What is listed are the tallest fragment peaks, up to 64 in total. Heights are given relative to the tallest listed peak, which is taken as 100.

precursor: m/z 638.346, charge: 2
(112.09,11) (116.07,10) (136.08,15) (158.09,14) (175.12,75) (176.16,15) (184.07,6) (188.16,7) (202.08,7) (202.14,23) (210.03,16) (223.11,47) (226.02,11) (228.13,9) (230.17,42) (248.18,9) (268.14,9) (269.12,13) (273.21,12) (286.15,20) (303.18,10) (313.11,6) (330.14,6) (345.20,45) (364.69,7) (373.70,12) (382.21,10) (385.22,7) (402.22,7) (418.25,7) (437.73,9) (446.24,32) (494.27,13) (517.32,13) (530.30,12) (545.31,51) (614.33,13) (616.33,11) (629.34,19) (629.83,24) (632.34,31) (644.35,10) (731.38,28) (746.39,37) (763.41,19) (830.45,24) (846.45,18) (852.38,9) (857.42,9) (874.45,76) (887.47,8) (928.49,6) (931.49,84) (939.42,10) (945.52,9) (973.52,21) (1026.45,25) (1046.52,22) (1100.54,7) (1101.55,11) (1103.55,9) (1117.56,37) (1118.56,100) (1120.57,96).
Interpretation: [TMT6plex]-DTVSNQVQR 99%
Share of listed intensity explained: 55%
Cleavages seen: 8 of 8
Protein match: Regucalcin (Rgn, Q64374)
Species: Mus musculus
What each peak is:
y8	931.49
b6	874.45
y1	175.12
b3	545.31
b1	345.20
tag ion	230.17
b5	746.39
b2	446.24
b4	632.34
y6	731.38
y7	830.45
prec-NH3++	629.83
b7	973.52
y2-NH3	286.15
prec-H2O++	629.34
a6	846.45
y1-NH3	158.09
a3	517.32
b4-H2O	614.33
y4	530.30
immonium R-NH3	112.09
y2	303.18
y5	644.35
a7	945.52
b6-NH3	857.42
internal QV	228.13
internal SN	202.08
y3-NH3	385.22
a2	418.25
internal SNQ	330.14
internal SN-H2O	184.07

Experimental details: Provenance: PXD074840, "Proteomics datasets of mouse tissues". The sample was sourced from Mus musculus. Sample conditions: strain: C57BL/6N; sex: male and female mixed in TMT set. Enzymatic digestion was performed using trypsin. The spectra come from Orbitrap Exploris 240, and fragmentation was by HCD.